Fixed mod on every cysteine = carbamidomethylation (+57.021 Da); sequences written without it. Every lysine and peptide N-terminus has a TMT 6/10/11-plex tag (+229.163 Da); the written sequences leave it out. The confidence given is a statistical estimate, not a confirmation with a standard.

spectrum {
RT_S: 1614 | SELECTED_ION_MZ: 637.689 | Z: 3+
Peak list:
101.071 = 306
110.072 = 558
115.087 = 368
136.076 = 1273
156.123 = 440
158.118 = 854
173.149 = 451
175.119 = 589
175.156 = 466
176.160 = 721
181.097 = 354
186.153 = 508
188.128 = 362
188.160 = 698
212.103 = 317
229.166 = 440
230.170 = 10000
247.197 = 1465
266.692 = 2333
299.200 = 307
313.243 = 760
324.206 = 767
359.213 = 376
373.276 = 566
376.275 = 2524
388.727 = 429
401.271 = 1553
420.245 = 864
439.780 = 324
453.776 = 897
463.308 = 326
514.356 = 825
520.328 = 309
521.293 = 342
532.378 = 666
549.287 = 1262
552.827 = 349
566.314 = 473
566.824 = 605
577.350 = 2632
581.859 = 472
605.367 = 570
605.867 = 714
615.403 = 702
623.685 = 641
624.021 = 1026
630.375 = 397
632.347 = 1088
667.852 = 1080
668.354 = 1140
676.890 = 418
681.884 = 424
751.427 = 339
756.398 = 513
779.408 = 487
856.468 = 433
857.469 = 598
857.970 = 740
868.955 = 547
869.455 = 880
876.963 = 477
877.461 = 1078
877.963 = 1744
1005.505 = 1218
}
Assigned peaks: 376.275 y1 | 463.308 y2 | 520.328 y3 | 577.350 y4 | 779.408 y6 | 1005.505 y8 | 681.884 y9 2+ | 420.245 b1 | 549.287 b2 | 453.776 b3 2+ | 566.824 b5 2+ | 667.852 b7 2+ | 521.293 a2 | 230.170 cleaved tag | 668.354 b7 2+ M+1
Peptide: W(kyn)EKPESDGGSK
Confidence: probable
Modifications: oxidation to kynurenine on W1
Elemental formula: C75[13C]12H138N17[15N]3O27
Calculated monoisotopic mass: 1910.0354 Da
Matched intensity: 42%
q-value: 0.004
Organism: Mus musculus
Measured neutral mass: 1910.045 Da

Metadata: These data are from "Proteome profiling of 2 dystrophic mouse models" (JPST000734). The sample analysed here came from Mus musculus. Conditions of this sample: strain: C57BL/6 background; material: tibialis anterior muscle; health: mixed: healthy and Duchenne muscular dystrophy models; multiplexed genotypes: wild type, mdx, mdx52 (3 mice each); fraction: IEF fraction 66. Digestion: trypsin. Spectra were recorded on Q Exactive using HCD fragmentation.